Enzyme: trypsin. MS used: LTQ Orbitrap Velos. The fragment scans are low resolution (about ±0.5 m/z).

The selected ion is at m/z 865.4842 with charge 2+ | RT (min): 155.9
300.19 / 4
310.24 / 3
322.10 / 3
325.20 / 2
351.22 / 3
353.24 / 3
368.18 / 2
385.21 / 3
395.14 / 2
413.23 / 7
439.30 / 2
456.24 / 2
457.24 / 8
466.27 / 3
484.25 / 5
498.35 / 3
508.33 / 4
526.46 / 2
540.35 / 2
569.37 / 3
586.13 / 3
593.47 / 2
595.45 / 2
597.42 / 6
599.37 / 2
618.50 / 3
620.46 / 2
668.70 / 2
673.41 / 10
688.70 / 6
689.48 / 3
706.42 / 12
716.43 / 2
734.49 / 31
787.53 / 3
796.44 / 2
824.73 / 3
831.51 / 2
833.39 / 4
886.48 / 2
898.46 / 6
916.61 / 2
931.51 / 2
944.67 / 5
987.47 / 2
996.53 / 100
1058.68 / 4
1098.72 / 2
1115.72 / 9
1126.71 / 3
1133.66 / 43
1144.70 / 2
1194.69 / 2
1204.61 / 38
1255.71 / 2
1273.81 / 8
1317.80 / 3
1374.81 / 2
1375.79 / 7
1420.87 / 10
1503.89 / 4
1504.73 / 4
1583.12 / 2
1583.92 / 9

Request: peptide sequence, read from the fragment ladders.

Precursor at m/z 865.4842 and 2+, hence neutral mass 1728.954 Da.

Reading from the C-terminal end, the y series starts at water plus a proton (19.018):
y2 310.24: +291.22 = tentatively C(+57.02) + M, or K/Q + Y, order unknown
y3 457.24: +147.00 = F
y5 673.41: +216.17 = tentatively D + T, or E + S, order unknown
y(n) 996.53: +323.12 = tentatively C(+57.02) + Y, or H + W, order unknown
y(n) 1133.66: +137.13 = H
y(n) 1204.61: +70.95 = A
y(n) 1317.80: +113.19 = L/I
y(n) 1503.89: +186.09 = tentatively W, or A + D, or E + G, or S + V, order unknown
End of the y ladder to MH+: 226.07 = tentatively E + P, or L/I + L/I, order unknown

b ladder from the N-terminus, baseline proton = 1.007:
b(n) 413.23: +412.22 = a stretch that the mass alone does not identify
b(n) 526.46: +113.23 = L/I
b(n) 597.42: +70.96 = A
b(n) 734.49: +137.07 = H
b(n) 831.51: +97.02 = P
b(n) 944.67: +113.16 = L/I
b(n) 1144.70: +200.03 = tentatively A + E, or L/I + S, or T + V, order unknown
b(n) 1273.81: +129.11 = E
b(n) 1420.87: +147.06 = F
b(n) 1583.92: +163.05 = Y
Last b -> MH+ - H2O (whole peptide): 128.03 = K/Q

Across the two ladders, b 944.67 to the complement of y 673.41: 112.89 = L/I
Across the two ladders, b 1144.70 to the complement of y 673.41: 87.14 = S

So far the sequence reads [gap 226.07][gap 186.09]LAHPLLSEFY(K/Q), with masses in place of the unread parts. I and L are not distinguished.

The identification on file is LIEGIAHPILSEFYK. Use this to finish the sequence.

The gap of 226.07 is LI, calculated 226.168.
The gap of 186.09 is EG, calculated 186.064.
Peptide mass: 1728.945 Da (calculated).

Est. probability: 0.99
Peak assignments:
  310.24 y2
  413.23 b4
  439.30 y3-18
  457.24 y3
  498.35 a5
  508.33 b5-18
  526.46 b5
  597.42 b6
  673.41 y5
  706.42 a7
  716.43 b7-18
  734.49 b7
  831.51 b8
  916.61 a9
  944.67 b9
  996.53 y8
  1115.72 y9-18
  1126.71 b11-18
  1133.66 y9
  1144.70 b11
  1204.61 y10
  1255.71 b12-18
  1273.81 b12
  1317.80 y11
  1420.87 b13
  1503.89 y13
  1504.73 y13+i
  1583.92 b14